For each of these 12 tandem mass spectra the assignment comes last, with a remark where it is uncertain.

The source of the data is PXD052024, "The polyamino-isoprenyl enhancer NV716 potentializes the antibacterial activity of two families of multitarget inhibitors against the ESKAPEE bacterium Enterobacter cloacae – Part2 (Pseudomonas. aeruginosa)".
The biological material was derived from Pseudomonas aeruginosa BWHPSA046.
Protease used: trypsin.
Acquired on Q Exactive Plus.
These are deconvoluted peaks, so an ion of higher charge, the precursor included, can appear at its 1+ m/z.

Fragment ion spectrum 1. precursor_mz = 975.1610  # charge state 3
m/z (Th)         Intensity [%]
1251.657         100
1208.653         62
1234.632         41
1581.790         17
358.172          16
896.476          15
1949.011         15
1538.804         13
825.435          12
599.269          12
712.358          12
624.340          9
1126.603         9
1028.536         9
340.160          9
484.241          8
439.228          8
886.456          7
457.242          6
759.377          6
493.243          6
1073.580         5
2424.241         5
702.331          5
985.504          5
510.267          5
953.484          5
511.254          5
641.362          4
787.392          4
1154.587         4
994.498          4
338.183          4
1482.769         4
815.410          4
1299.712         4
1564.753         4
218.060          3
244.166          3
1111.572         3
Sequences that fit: no reliable match

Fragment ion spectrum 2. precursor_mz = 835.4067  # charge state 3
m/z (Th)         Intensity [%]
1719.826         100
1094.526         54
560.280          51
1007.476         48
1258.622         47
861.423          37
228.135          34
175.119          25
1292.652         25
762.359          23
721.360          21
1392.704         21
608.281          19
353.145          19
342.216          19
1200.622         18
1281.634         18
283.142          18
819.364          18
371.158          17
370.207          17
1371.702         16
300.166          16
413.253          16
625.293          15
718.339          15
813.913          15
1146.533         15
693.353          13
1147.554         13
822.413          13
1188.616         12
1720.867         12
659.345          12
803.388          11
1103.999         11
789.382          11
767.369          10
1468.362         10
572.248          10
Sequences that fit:
#1 GVAAAGAEGTPTEFVID[+57.0215]VHGETYR | 20%
#2 GVAAAGAEGTPTE[+57.0215]FVIDVHGETYR | 15%
#3 other | 65%
These differ only in where the modification sits.
Ions assigned (top candidate):
* 1719.83 = y14
* 1094.53 = b13-H2O
* 861.42 = y7
* 228.14 = b3
* 175.12 = y1
* 762.36 = y6
* 1392.70 = y11
* 342.22 = a5
* 370.21 = b5
* 625.29 = y5
* 1146.53 = y9
* 803.39 = y13-NH3^2+
* 767.37 = b10-H2O

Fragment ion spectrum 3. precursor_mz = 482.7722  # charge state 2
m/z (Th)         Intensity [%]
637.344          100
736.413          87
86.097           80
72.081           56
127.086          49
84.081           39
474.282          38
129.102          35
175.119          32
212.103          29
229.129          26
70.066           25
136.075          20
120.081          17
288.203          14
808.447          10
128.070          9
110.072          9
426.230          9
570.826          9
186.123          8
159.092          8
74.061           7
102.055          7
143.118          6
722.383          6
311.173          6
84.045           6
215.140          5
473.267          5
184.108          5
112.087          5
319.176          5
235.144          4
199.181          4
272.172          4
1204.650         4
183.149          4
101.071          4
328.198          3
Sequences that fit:
#1 GK[+43.0058]VYWLR | 80%
#2 [+43.0058]-GKVYWLR | 10%
These differ only in where the modification sits.
Organism: Pseudomonas aeruginosa
Ions assigned (top candidate):
* 637.34 = y4
* 736.41 = y5
* 86.10 = immonium L/I
* 72.08 = immonium V
* 474.28 = y3
* 175.12 = y1
* 212.10 = b2-NH3
* 229.13 = b2
* 136.08 = immonium Y
* 288.20 = y2
* 159.09 = immonium W
* 311.17 = b3-NH3
* 112.09 = immonium R-NH3
* 319.18 = y4^2+
* 328.20 = b3

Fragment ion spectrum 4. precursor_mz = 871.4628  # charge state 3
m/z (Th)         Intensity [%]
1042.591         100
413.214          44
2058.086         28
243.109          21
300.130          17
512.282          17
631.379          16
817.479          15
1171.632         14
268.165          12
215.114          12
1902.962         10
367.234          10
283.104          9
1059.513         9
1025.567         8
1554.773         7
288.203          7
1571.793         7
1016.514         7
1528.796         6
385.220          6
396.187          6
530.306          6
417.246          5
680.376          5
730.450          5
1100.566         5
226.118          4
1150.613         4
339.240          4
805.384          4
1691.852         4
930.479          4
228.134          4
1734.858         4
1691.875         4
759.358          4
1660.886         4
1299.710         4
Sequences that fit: no confident match

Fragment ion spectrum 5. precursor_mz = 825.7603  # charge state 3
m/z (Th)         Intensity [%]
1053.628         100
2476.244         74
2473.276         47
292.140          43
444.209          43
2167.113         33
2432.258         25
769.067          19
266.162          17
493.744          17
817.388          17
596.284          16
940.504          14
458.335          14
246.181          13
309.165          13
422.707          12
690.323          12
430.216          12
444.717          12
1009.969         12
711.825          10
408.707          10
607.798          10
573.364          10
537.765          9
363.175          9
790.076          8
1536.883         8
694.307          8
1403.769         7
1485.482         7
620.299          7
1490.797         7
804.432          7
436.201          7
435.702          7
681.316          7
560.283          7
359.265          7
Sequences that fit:
#1 K[+43.0058]HASEPGHVSTTM[+15.9949]PGNIVDVLVK | 35%
#2 other | 65%
Ions assigned:
* 1053.63 = y10
* 292.14 = b2-NH3
* 444.21 = b8^2+
* 2167.11 = y21
* 493.74 = b9^2+
* 596.28 = b5
* 940.50 = y18^2+
* 458.34 = y4
* 246.18 = y2
* 309.17 = b2
* 711.83 = b13^2+
* 573.36 = y5
* 363.18 = b3-NH3
* 804.43 = precursor-CH4SO^3+
* 436.20 = b8-NH3^2+ iso1
* 435.70 = b8-NH3^2+
* 359.27 = y3

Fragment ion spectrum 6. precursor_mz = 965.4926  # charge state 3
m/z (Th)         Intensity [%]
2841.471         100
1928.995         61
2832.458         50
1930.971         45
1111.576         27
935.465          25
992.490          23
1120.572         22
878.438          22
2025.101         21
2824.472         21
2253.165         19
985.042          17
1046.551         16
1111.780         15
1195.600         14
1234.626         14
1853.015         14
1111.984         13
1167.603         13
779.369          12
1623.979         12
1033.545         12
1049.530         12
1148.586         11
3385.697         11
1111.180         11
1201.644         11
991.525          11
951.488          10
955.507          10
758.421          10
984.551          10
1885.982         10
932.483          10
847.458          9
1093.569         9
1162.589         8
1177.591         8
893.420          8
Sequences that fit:
#1 LATPEEVANLVVYTC[+57.0215]STQASATTGAALR | 45%
#2 RWDKAC[+57.0215]TLPAEVQSSLAEQLAEHVR | 15%
#3 other | 40%
Different peptides fit this precursor.
Ions assigned (top candidate):
* 1120.57 = b11-NH3
* 1046.55 = y11
* 1234.63 = y13
* 847.46 = y9

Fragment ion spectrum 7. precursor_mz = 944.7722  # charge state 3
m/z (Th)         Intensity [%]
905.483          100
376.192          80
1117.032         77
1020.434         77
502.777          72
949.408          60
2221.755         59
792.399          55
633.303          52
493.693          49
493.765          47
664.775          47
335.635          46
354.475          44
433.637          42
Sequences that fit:
#1 QLHDVAQLVVNASNSSM[+15.9949]ANSDEQSNR picked at isotope +2 | 80%
#2 other | 20%
Ions assigned:
* 905.48 = b8
* 376.19 = y3
* 1020.43 = y9
* 502.78 = b9^2+
* 949.41 = y8
* 792.40 = b7
* 633.30 = y5
* 493.77 = b9-H2O^2+

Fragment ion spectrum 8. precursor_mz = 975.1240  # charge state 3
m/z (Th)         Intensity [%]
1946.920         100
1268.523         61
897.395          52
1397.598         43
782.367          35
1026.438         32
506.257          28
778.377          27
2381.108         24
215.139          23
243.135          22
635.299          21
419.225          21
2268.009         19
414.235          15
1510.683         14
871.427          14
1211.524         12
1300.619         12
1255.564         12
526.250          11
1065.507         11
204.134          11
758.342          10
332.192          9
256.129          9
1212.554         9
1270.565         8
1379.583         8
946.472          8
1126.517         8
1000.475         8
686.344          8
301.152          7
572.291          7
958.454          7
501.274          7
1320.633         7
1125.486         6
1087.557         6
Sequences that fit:
#1 LEK[+43.0058]EIETYHNLLEGGQEDFESSGAGK | 90%
Modified residues: carbamylation on K3
Mass error: -0.6 ppm
Bonds covered: 16 of 25
Organism: Homo sapiens
Order not fixed by the main ion series: L1-E2, E6-N10, E13-G14, G15-Q16, G23-A24, G25-K26
Ions assigned:
* 897.40 = y9
* 1397.60 = y14
* 782.37 = y8
* 1026.44 = y10
* 506.26 = y6
* 2381.11 = y22
* 215.14 = a2
* 243.14 = b2
* 635.30 = y7
* 419.23 = y5
* 2268.01 = y21
* 414.24 = b3
* 1510.68 = y15
* 1211.52 = y12
* 1300.62 = b10
* 1255.56 = y23^2+
* 526.25 = b4-NH3
* 204.13 = y2
* 332.19 = y4
* 1379.58 = y14-H2O
* 301.15 = int(EK[+43.0058])

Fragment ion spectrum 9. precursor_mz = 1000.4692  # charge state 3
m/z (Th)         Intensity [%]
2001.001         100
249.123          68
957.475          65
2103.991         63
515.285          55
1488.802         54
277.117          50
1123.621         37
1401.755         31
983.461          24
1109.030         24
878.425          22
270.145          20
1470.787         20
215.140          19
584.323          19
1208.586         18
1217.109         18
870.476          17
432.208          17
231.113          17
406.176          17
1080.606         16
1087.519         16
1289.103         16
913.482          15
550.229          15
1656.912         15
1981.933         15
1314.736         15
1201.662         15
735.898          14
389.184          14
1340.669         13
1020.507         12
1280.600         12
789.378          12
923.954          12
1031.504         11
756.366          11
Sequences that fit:
#1 EFFGSSQLSQFM[+15.9949]DQNNPLSEITHK[+43.0058]R | 40%
#2 other | 60%
Ions assigned:
* 249.12 = a2
* 2103.99 = y17
* 277.12 = b2
* 1123.62 = y9
* 983.46 = b9
* 1109.03 = y18^2+
* 584.32 = y4
* 406.18 = b3-H2O
* 913.48 = y7
* 550.23 = b5-H2O
* 789.38 = y13-NH3^2+

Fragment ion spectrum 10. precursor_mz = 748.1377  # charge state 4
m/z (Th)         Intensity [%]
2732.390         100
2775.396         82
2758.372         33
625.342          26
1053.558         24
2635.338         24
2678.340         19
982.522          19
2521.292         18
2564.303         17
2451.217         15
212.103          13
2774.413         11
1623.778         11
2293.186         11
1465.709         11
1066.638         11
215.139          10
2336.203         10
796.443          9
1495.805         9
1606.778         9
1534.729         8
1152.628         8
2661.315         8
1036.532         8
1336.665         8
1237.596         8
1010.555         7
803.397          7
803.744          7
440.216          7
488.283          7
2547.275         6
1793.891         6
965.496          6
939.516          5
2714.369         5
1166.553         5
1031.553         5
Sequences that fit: unknown

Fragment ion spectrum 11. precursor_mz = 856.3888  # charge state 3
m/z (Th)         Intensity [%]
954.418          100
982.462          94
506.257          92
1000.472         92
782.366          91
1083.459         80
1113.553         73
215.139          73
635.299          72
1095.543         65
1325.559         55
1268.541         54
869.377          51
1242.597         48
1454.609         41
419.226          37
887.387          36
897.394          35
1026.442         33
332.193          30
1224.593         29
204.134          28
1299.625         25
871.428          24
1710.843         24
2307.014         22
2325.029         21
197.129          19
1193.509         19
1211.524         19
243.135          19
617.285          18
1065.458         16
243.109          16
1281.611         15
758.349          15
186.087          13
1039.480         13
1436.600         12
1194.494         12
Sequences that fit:
#1 EIETYHNLLEGGQED[+57.0215]FESSGAGK | 40%
#2 EIETYHNLLEGGQE[+57.0215]DFESSGAGK | 35%
#3 other | 25%
These differ only in where the modification sits.
Ions assigned (top candidate):
* 954.42 = y9
* 982.46 = b8-H2O
* 506.26 = y6
* 1000.47 = b8
* 782.37 = y8
* 1083.46 = y10
* 1113.55 = b9
* 215.14 = a2
* 635.30 = y7
* 1095.54 = b9-H2O
* 1325.56 = y13
* 1268.54 = y12
* 869.38 = b7-H2O
* 1242.60 = b10
* 1454.61 = y14
* 419.23 = y5
* 887.39 = b7
* 332.19 = y4
* 1224.59 = b10-H2O
* 204.13 = y2
* 1299.63 = b11
* 2307.01 = y21-H2O
* 2325.03 = y21
* 1193.51 = y11-H2O
* 1211.52 = y11
* 243.14 = b2
* 617.29 = y7-H2O
* 1065.46 = y10-H2O
* 243.11 = int(GGQ)
* 1281.61 = b11-H2O
* 186.09 = int(GQ)
* 1436.60 = y14-H2O
* 1194.49 = y11-NH3

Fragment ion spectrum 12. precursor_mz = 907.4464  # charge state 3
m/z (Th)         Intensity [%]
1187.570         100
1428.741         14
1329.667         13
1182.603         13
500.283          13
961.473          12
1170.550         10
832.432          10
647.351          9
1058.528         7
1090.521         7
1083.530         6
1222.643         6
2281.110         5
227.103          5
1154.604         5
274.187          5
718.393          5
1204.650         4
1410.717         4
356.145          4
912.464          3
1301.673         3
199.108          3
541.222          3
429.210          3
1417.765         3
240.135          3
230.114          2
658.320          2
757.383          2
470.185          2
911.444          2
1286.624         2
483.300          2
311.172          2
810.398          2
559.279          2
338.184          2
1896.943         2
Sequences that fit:
#1 [+57.0215]-ASITGEIVMDNVFVPEENAFPEVR | 25%
#2 ASITGEIVMD[+57.0215]NVFVPEENAFPEVR | 5%
#3 other | 70%
These differ only in where the modification sits.
Ions assigned (top candidate):
* 1187.57 = y10
* 500.28 = y4
* 961.47 = y8
* 1170.55 = b11-H2O
* 832.43 = y7
* 647.35 = y5
* 1090.52 = y9
* 227.10 = int(PE)
* 274.19 = y2
* 718.39 = y6
* 356.15 = int(PEE)
* 199.11 = int(PE-CO)
* 541.22 = int(PEENA)
* 470.19 = int(PEEN)
* 311.17 = b3-H2O